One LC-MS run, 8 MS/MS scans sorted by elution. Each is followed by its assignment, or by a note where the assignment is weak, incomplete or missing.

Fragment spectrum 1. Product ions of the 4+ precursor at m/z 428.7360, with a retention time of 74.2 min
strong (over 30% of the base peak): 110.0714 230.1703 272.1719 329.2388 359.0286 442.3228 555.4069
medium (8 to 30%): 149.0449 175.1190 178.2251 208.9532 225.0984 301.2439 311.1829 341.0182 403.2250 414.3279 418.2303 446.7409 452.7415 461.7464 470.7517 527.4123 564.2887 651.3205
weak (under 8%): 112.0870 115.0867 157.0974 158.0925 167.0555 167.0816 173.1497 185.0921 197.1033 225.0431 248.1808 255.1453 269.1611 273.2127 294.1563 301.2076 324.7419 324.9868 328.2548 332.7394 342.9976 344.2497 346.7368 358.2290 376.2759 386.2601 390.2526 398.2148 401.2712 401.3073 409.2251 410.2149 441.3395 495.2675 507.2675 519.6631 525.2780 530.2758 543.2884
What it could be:
- (+229.16)-VLLHSPGRPSS(+79.97)PR (70%)
- (+229.16)-VLLHS(+79.97)PGRPSSPR (25%)
- (+229.16)-VLLHSPGRPS(+79.97)SPR (5%)
Matched peaks for the first candidate: 110.0714 H immonium | 112.0870 R-NH3 immonium | 157.0974 SP-CO internal | 158.0925 y1-NH3 | 167.0816 SP-H2O internal | 175.1190 y1 | 185.0921 SP internal | 197.1033 HS-CO internal | 225.0984 HS internal | 230.1703 cleaved tag | 255.1453 y2-NH3 | 272.1719 y2 | 301.2439 a1 | 311.1829 PGR internal | 329.2388 b1 | 346.7368 b4 2+ | 390.2526 b5 2+ | 398.2148 SPGR internal | 414.3279 a2 | 418.2303 y8-H3PO4 2+ | 442.3228 b2 | 461.7464 y9-H3PO4 2+ | 495.2675 PGRPS internal | 525.2780 y5-H3PO4 | 527.4123 a3 | 530.2758 y10-H3PO4 2+ | 555.4069 b3

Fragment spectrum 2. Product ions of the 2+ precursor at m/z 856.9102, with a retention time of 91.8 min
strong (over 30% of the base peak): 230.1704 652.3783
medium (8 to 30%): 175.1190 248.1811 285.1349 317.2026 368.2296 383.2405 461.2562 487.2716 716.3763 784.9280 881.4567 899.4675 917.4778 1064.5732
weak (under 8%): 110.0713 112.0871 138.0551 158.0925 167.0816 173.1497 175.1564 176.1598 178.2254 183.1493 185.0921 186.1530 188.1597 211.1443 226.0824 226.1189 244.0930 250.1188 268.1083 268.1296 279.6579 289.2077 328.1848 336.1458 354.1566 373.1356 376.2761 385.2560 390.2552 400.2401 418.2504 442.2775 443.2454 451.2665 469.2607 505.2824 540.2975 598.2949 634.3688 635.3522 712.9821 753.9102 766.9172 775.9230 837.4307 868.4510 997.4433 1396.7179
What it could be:
- (+229.16)-STSPVT(+79.97)DPSM(+15.99)PIR (80%)
- (+229.16)-STS(+79.97)PVTDPSM(+15.99)PIR (10%)
Matched peaks for the first candidate: 112.0871 R-NH3 immonium | 158.0925 y1-NH3 | 175.1190 y1 | 230.1704 cleaved tag | 289.2077 a1 | 317.2026 b1 | 368.2296 y3-NH3 | 385.2560 y3 | 390.2552 a2 | 400.2401 b2-H2O | 418.2504 b2 | 487.2716 b3-H2O | 505.2824 b3 | 652.3783 y6-CH4SO | 716.3763 y6 | 899.4675 b7-H3PO4 | 997.4433 b7

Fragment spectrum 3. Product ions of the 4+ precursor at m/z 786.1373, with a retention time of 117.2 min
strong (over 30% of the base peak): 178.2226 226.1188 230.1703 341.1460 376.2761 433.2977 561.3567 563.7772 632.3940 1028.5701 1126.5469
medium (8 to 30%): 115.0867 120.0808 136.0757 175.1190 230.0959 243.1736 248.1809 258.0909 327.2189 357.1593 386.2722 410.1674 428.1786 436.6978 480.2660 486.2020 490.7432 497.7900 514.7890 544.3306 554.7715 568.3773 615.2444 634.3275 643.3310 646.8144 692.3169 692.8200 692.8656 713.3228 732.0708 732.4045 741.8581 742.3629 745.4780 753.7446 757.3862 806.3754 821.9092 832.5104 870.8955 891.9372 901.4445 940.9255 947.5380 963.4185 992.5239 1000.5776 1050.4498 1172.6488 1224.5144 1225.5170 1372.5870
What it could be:
- (+229.16)-RISSSS(+79.97)AQPC(+57.02)VEEASAPQDSLAQGK(+229.16) (40%)
- (+229.16)-RISSS(+79.97)SAQPC(+57.02)VEEASAPQDSLAQGK(+229.16) (25%)
- (+229.16)-RISS(+79.97)SSAQPC(+57.02)VEEASAPQDSLAQGK(+229.16) (15%)
- (+229.16)-RIS(+79.97)SSSAQPC(+57.02)VEEASAPQDSLAQGK(+229.16) (15%)
Matched peaks for the first candidate: 226.1188 QP internal | 230.0959 PC(+57.02)-CO internal | 230.1703 cleaved tag | 258.0909 PC(+57.02) internal | 341.1460 PQD internal | 357.1593 PC(+57.02)V internal | 376.2761 y1 | 386.2722 b1 | 428.1786 PQDS internal | 433.2977 y2 | 486.2020 PC(+57.02)VE internal | 490.7432 b7-H2O 2+ | 514.7890 b8-H3PO4 2+ | 544.3306 y3-NH3 | 554.7715 b8-H2O 2+ | 561.3567 y3 | 563.7772 b8 2+ | 568.3773 b3-H2O | 615.2444 PC(+57.02)VEE internal | 632.3940 y4 | 643.3310 b10-H3PO4 2+ | 692.3169 b10 2+ | 692.8200 b10 2+ isotope | 692.8656 b11-H3PO4 2+ | 741.8581 b11 2+ | 742.3629 b11 2+ isotope | 745.4780 y5 | 757.3862 b12-H3PO4 2+ | 806.3754 b12 2+ | 821.9092 b13-H3PO4 2+ | 832.5104 y6 | 870.8955 b13 2+ | 940.9255 b15-H2O 2+ | 947.5380 y7 | 1028.5701 b8-H3PO4 | 1126.5469 b8 | 1172.6488 y9

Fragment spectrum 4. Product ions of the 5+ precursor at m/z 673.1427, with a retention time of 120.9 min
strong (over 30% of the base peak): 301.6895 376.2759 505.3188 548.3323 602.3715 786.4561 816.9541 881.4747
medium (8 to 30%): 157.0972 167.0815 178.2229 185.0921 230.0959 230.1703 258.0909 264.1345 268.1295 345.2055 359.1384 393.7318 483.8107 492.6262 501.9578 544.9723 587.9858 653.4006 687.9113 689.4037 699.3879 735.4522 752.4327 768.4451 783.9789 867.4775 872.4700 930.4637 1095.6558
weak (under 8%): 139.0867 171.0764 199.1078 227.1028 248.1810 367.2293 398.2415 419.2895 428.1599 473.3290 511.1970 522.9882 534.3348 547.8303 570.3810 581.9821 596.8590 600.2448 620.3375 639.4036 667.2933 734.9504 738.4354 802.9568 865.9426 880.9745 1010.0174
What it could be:
- (+229.16)-HIK(+229.16)EEPLS(+79.97)EEEPC(+57.02)TSTAVPSPEK(+229.16) (99%)
Matched peaks: 157.0972 PS-CO internal | 167.0815 PS-H2O internal | 185.0921 PS internal | 199.1078 EP-CO internal | 227.1028 EP internal | 230.0959 PC(+57.02)-CO internal | 230.1703 cleaved tag | 258.0909 PC(+57.02) internal | 301.6895 y3 2+ | 345.2055 y4 2+ | 359.1384 PC(+57.02)T internal | 367.2293 b1 | 376.2759 y1 | 393.7318 y5 2+ | 398.2415 b6 3+ | 419.2895 b3 2+ | 483.8107 b4 2+ | 505.3188 y2 | 548.3323 b5 2+ | 596.8590 b6 2+ | 602.3715 y3 | 653.4006 b7 2+ | 687.9113 b8-H3PO4 2+ | 689.4037 y4 | 752.4327 b9-H3PO4 2+ | 768.4451 y5-H2O | 786.4561 y5 | 816.9541 b10-H3PO4 2+ | 865.9426 b10 2+ | 881.4747 b11-H3PO4 2+ | 930.4637 b11 2+ | 1010.0174 b13-H3PO4 2+ | 1095.6558 b5

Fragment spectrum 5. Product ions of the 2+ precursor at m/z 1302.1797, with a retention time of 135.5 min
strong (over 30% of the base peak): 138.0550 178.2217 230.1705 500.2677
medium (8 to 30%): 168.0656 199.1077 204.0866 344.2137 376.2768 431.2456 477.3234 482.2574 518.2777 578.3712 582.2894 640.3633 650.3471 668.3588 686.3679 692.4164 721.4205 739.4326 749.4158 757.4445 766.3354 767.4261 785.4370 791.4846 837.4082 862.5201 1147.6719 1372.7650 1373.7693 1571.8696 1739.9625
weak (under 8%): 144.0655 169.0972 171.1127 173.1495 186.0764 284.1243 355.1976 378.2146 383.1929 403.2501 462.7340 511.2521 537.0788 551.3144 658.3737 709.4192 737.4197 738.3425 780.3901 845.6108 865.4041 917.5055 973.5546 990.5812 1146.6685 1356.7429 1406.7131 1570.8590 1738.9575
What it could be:
- (+229.16)-NSS(+79.97)PAVPAPTPEGVQAVNTTK(+229.16) (99%)
Matched peaks: 230.1705 cleaved tag | 284.1243 PEG internal | 344.2137 b1 | 376.2768 y1 | 383.1929 PEGV internal | 403.2501 a2 | 431.2456 b2 | 477.3234 y2 | 500.2677 b3-H3PO4 | 511.2521 PEGVQ internal | 578.3712 y3 | 582.2894 PEGVQA internal | 668.3588 b5-H3PO4 | 692.4164 y4 | 738.3425 a5 | 766.3354 b5 | 767.4261 b6-H3PO4 | 791.4846 y5 | 837.4082 a6 | 862.5201 y6 | 865.4041 b6 | 973.5546 y7-NH3 | 990.5812 y7 | 1146.6685 y9 | 1147.6719 y9 isotope | 1372.7650 y11 | 1373.7693 y11 isotope | 1570.8590 y13 | 1738.9575 y15 | 1739.9625 y15 isotope

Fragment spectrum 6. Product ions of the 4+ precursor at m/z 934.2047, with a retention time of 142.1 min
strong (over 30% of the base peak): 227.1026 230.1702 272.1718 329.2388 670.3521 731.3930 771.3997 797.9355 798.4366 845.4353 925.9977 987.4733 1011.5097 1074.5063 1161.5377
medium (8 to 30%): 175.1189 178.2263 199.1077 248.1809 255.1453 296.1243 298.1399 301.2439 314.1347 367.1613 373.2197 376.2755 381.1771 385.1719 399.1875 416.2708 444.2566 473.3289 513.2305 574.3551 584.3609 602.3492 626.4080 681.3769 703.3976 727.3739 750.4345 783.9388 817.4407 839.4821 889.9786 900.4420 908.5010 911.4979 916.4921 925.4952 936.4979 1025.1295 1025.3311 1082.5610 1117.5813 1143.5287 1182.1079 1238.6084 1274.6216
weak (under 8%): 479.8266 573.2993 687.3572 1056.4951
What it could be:
- (+229.16)-VSWENPS(+79.97)PEK(+229.16)PSAPESAQLSSSETPEATPR (98%)
Matched peaks: 175.1189 y1 | 199.1077 TP internal | 227.1026 PE internal | 230.1702 cleaved tag | 255.1453 y2-NH3 | 272.1718 y2 | 296.1243 PES-H2O internal | 298.1399 APE internal | 301.2439 a1 | 314.1347 PES internal | 329.2388 b1 | 373.2197 y3 | 385.1719 SAPE internal | 399.1875 TPEA internal | 416.2708 b2 | 444.2566 y4 | 513.2305 PESAQ internal | 573.2993 y5 | 574.3551 a3 | 584.3609 PEK(+229.16) internal | 602.3492 b3 | 670.3521 y6 | 703.3976 a4 | 731.3930 b4 | 771.3997 y7 | 797.9355 b10-H3PO4 2+ | 798.4366 b10-H3PO4 2+ isotope | 817.4407 a5 | 839.4821 PEK(+229.16)PSA internal | 845.4353 b5 | 889.9786 b12-H3PO4 2+ | 900.4420 y8 | 925.4952 b13-H3PO4 2+ | 925.9977 b13-H3PO4 2+ isotope | 987.4733 y9 | 1011.5097 b7-H3PO4 | 1056.4951 y10-H2O | 1074.5063 y10 | 1117.5813 b17-H3PO4 2+ | 1143.5287 y11-H2O | 1161.5377 y11 | 1274.6216 y12

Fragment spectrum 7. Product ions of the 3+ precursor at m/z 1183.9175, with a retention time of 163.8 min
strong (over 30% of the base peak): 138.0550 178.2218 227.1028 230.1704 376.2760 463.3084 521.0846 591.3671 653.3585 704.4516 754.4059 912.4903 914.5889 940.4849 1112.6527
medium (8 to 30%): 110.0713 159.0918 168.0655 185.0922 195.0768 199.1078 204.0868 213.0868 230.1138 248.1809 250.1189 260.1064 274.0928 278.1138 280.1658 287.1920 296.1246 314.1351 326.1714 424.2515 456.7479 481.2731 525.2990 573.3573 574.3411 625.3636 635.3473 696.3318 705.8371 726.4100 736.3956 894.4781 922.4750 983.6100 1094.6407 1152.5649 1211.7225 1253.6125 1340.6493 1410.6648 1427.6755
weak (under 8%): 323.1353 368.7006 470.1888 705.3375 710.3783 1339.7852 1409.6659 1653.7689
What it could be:
- (+229.16)-GHTQTWPDTSSPEVMQTQVES(+79.97)PLLQSK(+229.16) (99%)
Matched peaks: 110.0713 H immonium | 159.0918 W immonium | 185.0922 SP internal | 199.1078 PE-CO internal | 213.0868 PD internal | 227.1028 PE internal | 230.1138 TQ internal | 230.1704 cleaved tag | 260.1064 MQ internal | 287.1920 b1 | 296.1246 PDT-H2O internal | 314.1351 PDT internal | 326.1714 PEV internal | 368.7006 b5-H2O 2+ | 376.2760 y1 | 424.2515 b2 | 463.3084 y2 | 525.2990 b3 | 573.3573 y3-H2O | 574.3411 y3-NH3 | 591.3671 y3 | 625.3636 a4 | 635.3473 b4-H2O | 653.3585 b4 | 704.4516 y4 | 705.3375 b11-H2O 2+ | 705.8371 b11-H2O 2+ isotope | 710.3783 y10-H2O 2+ | 726.4100 a5 | 736.3956 b5-H2O | 754.4059 b5 | 912.4903 a6 | 914.5889 y6 | 922.4750 b6-H2O | 940.4849 b6 | 983.6100 y7-H3PO4 | 1112.6527 y8-H3PO4 | 1152.5649 b8 | 1211.7225 y9-H3PO4 | 1253.6125 b9 | 1339.7852 y10-H3PO4 | 1340.6493 b10 | 1409.6659 b11-H2O | 1410.6648 b11-H2O isotope | 1427.6755 b11 | 1653.7689 b13

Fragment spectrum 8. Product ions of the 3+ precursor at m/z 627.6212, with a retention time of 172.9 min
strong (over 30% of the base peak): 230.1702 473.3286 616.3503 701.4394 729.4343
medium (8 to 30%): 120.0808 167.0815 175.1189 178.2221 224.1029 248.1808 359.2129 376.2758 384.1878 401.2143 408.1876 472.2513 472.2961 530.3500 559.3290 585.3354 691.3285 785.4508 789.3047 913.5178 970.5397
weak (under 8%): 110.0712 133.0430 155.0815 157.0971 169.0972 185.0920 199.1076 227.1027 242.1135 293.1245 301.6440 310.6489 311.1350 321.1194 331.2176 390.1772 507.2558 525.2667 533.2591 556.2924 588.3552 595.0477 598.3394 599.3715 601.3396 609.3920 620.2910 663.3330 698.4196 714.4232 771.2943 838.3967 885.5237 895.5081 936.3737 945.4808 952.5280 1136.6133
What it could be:
- (+229.16)-SM(+15.99)S(+79.97)SAFC(+57.02)SLLAPER (65%)
- (+229.16)-S(+79.97)M(+15.99)SSAFC(+57.02)SLLAPER (25%)
- (+229.16)-SM(+15.99)SS(+79.97)AFC(+57.02)SLLAPER (10%)
Matched peaks for the first candidate: 120.0808 F immonium | 133.0430 C(cam) immonium | 175.1189 y1 | 230.1702 cleaved tag | 384.1878 y3-NH3 | 401.2143 y3 | 472.2513 y4 | 533.2591 b3-H3PO4 | 585.3354 y5 | 620.2910 b4-H3PO4 | 691.3285 b5-H3PO4 | 698.4196 y6 | 771.2943 b5-H2O | 785.4508 y7 | 789.3047 b5 | 838.3967 b6-H3PO4 | 936.3737 b6 | 945.4808 y8

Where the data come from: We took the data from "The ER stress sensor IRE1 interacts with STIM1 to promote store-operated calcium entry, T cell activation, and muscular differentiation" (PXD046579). Sample species: Mus musculus. Experimental condition: strain: mouse embryonic fibroblasts; material: cells; medium: 25 mM glucose medium; extract: Fe-NTA phosphopeptide enrichment; mixed genotypes: IRE1 knockout and IRE1 knockout with IRE1-HA re-expression. The protease here was trypsin. Which instrument and fragmentation? Orbitrap Fusion Lumos and HCD.